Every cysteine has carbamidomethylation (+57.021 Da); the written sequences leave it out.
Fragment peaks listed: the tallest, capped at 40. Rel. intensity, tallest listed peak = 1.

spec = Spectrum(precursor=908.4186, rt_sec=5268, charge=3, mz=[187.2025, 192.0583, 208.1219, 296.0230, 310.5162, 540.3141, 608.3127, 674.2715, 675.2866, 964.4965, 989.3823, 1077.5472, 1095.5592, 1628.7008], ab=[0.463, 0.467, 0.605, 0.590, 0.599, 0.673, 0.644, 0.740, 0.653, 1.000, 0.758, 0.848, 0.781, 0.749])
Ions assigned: y5 at 674.2715, y8 at 989.3823, y14 at 1628.7008, b6 at 608.3127, b11 at 1095.5592, b10-H2O at 964.4965, b11-H2O at 1077.5472
Potential peptides:
* HGVVNTLSSSLPQGDLESNNPFHCN (weak)
Measured neutral mass: 2722.234 Da

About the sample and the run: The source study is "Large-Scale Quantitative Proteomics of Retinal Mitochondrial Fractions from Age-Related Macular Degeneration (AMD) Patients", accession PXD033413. The sample comes from Homo sapiens. Experimental condition: material: retinal pigment epithelium, organelle-enriched fraction; clinical group: early AMD (Minnesota Grading System stage 2). The digest was prepared with trypsin. Spectra from Orbitrap Fusion Lumos.